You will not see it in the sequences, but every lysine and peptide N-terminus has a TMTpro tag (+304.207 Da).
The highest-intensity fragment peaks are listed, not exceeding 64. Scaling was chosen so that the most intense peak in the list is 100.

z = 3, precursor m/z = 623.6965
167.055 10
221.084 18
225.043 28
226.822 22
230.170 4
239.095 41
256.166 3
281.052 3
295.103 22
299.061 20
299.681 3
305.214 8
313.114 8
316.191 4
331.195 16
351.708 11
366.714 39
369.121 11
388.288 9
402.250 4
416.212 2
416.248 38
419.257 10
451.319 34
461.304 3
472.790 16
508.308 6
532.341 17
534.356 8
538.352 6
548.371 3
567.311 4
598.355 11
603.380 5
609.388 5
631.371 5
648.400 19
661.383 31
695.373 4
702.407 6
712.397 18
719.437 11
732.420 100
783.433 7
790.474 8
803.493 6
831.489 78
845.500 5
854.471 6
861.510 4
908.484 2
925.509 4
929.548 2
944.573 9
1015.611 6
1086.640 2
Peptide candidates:
#1 NIEAVLAAANM(ox)K, probability 99%
Mods: oxidation on M11 | Molecular formula: C69[13C]14H143N17[15N]4O24S | Calculated mass: 1868.0687 Da | Precursor error: -0.5 ppm | Bonds covered: 11 of 11 | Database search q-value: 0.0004 | Protein match: Putative translation initiation inhibitor (tdcF, Q6MM76) | Order taken from the database: none
Matched peaks:
- 256.166: internal-LAA
- 299.681: y2(2+)
- 305.214: cleaved tag
- 419.257: b1
- 451.319: y1
- 532.341: b2
- 534.356: y2-64
- 598.355: y2
- 648.400: y3-64
- 661.383: b3
- 695.373: y3-17
- 712.397: y3
- 719.437: y4-64
- 732.420: b4
- 783.433: y4
- 790.474: y5-64
- 803.493: a5
- 831.489: b5
- 854.471: y5
- 861.510: y6-64
- 908.484: y6-17
- 925.509: y6
- 944.573: b6
- 1015.611: b7
- 1086.640: b8

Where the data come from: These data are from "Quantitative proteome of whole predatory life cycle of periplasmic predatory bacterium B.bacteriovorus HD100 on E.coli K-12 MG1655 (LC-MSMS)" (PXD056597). Sample organism: Bdellovibrio bacteriovorus HD100. Recorded for this sample: strain: HD100 and K-12 MG1655; material: cell pellet; genotype: wild type; medium: Ca/HEPES buffer. Digestion enzyme: trypsin. Spectra were acquired on Orbitrap Fusion Lumos.